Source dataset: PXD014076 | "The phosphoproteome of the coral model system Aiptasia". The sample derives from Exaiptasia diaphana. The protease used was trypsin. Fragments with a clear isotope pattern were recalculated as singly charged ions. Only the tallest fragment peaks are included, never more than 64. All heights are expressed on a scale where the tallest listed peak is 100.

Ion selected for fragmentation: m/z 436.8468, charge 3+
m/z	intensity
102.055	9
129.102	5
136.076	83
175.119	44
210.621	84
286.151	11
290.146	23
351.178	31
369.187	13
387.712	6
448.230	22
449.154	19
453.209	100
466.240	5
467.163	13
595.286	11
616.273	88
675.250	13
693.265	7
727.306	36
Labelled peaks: 453.209 y3; 616.273 y4; 136.076 immonium Y; 175.119 y1; 727.306 y5-H2O; 290.146 y2; 449.154 b3-H2O; 675.250 b5-H2O; 467.163 b3; 369.187 b3-H3PO4; 595.286 b5-H3PO4; 286.151 b2; 102.055 a1; 693.265 b5; 466.240 b4-H3PO4
Peptide: ERT(ph)PEYYDR (very strong)
Molecular formula: C53H78N15O22P | Monoisotopic mass: 1307.5183 Da | Error: +0.2 ppm | Intensity explained: 76% | Bonds covered: 6 of 8 | Protein match: RRM domain-containing protein (A0A913YQP8) | Location: 296-304 | Taxon: Exaiptasia diaphana